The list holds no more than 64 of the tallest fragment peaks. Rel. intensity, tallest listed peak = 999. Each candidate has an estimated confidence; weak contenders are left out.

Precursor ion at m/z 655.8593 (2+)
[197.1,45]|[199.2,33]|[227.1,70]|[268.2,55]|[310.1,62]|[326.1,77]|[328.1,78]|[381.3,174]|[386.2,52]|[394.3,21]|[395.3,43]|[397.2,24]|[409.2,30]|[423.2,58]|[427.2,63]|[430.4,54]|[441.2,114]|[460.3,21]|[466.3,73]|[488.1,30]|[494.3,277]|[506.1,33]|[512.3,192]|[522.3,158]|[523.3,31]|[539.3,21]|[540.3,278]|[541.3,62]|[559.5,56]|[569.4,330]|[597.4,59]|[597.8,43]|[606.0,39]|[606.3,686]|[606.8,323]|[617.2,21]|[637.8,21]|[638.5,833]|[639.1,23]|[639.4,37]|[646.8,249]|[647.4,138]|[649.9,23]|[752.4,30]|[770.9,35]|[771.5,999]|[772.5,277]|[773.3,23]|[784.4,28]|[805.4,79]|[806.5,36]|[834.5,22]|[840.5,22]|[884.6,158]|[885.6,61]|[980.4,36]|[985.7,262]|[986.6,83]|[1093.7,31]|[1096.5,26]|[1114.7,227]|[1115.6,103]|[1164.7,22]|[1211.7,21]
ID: VPETLPDEVLAK
Posterior probability: 99%
Modified residues: none
Calculated mass: 1309.7129 Da
Precursor error: -6.8 ppm
Intensity explained: 56%
Cleavages seen: 10 of 11
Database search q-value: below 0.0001
Organism: Prymnesium parvum
Measured neutral mass: 1309.704 Da
Annotated peaks:
ion	m/z
b2	197.1
b3	326.1
b4-H2O	409.2
b4	427.2
y4	430.4
a5	512.3
b5-H2O	522.3
b5-H2O iso1	523.3
b5	540.3
b5 iso1	541.3
y5	559.5
y11++	606.3
precursor-H2O++	646.8
b7	752.4
y7	771.5
y7 iso1	772.5
y8	884.6
y8 iso1	885.6
b9	980.4
y9	985.7
y9 iso1	986.6
b10	1093.7
y10-H2O	1096.5
y10	1114.7
y10 iso1	1115.6
b11	1164.7
y11	1211.7

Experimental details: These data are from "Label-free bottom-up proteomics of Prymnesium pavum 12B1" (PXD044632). The sample is from Prymnesium parvum. Conditions of this sample: strain: 12B1; material: lyophilized cell pellet; extract: tryptic peptides (urea/SDS lysate). The proteins underwent trypsin digestion. Acquired on Orbitrap Fusion with CID. Expect fragment mass errors of up to 0.5 m/z.